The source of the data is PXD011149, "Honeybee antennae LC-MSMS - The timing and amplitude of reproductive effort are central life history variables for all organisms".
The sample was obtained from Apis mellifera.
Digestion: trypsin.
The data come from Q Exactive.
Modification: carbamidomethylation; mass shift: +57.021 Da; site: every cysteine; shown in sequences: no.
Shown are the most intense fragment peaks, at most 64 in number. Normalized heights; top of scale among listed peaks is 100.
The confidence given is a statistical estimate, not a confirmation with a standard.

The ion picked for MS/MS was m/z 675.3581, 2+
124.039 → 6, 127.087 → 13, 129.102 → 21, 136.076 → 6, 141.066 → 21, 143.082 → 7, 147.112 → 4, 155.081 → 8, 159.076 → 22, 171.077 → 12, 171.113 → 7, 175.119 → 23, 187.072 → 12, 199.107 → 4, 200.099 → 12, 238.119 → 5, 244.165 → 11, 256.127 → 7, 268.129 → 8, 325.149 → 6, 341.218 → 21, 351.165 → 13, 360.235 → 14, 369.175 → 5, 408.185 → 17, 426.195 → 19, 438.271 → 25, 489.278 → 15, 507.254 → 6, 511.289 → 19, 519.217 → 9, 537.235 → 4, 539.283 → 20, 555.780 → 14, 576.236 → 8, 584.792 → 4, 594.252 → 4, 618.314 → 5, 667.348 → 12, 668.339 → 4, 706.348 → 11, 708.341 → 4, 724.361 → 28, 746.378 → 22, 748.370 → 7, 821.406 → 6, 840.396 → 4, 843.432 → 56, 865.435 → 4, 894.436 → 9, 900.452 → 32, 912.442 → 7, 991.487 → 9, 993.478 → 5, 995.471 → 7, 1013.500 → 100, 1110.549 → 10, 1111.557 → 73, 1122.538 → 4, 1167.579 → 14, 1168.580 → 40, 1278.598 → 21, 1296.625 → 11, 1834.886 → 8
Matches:
1. KVEQYYTPPPK (prob. 0.90)
Calculated monoisotopic mass: 1348.7027 Da
Bond coverage: 6 of 10
Source protein: Sodium/potassium-transporting ATPase subunit beta-2 (408722, A0A7M7R6N0)
Location: 5-15
Measured neutral mass: 1348.702 Da
Explained peaks:
y1: 147.112
y2: 244.165
y3: 341.218
y4: 438.271
y7: 865.435
y9: 1122.538
b7: 912.442
y1-H2O: 129.102
b7-H2O: 894.436
b8-H2O: 991.487
Y immonium: 136.076